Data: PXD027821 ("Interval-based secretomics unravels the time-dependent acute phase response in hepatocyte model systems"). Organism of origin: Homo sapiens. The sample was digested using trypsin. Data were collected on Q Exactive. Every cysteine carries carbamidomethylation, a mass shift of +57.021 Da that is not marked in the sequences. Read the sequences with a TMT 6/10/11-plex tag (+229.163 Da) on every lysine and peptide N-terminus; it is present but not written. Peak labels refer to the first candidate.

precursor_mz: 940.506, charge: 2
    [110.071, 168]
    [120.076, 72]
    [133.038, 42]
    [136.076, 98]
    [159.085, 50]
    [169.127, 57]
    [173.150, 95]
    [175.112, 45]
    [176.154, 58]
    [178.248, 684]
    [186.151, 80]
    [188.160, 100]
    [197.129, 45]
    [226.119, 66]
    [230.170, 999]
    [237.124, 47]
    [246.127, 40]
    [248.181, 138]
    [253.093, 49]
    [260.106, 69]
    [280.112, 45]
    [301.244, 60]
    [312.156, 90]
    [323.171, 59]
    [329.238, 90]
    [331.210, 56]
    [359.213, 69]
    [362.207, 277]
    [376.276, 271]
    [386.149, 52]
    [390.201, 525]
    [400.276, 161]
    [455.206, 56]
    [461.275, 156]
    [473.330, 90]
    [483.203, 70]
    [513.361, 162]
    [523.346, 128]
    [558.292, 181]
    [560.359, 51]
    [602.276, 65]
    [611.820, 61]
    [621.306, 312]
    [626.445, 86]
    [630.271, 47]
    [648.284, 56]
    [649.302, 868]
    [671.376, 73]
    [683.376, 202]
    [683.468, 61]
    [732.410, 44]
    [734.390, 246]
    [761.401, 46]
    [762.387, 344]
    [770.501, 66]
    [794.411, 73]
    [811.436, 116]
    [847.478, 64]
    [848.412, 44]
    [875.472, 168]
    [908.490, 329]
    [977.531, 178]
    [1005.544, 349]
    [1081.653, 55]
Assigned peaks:
- y1 +K, 376.276
- y2 +F, 523.346
- y3 +C, 683.376
- y4 +Q, 811.436
- y5 +P, 908.490
- y6 +P, 1005.544
- b1 +C, 390.201
- b3 +VC, 649.302
- b4 +L, 762.387
- b5 +L, 875.472
- y4-17, 794.411
- a1, 362.207
- a2, 461.275
- a3, 621.306
- a4, 734.390
- a5, 847.478
- PQ internal, 226.119
- VC internal, 260.106
- PPQ internal, 323.171
- PQC internal, 386.149
- PPQC internal, 483.203
- PPQCF internal, 630.271
- cleaved tag, 230.170
ID: CVCLLPPQCFK
Reliability: 99%
PTMs: only the fixed ones
Share of listed intensity explained: 60%
Cleavages seen: 9 of 10
Source protein: Complement component C6 (C6, P13671)
Position in protein: 880-890
Neutral mass: 1878.997 Da
Order not fixed by the main ion series: V2-C3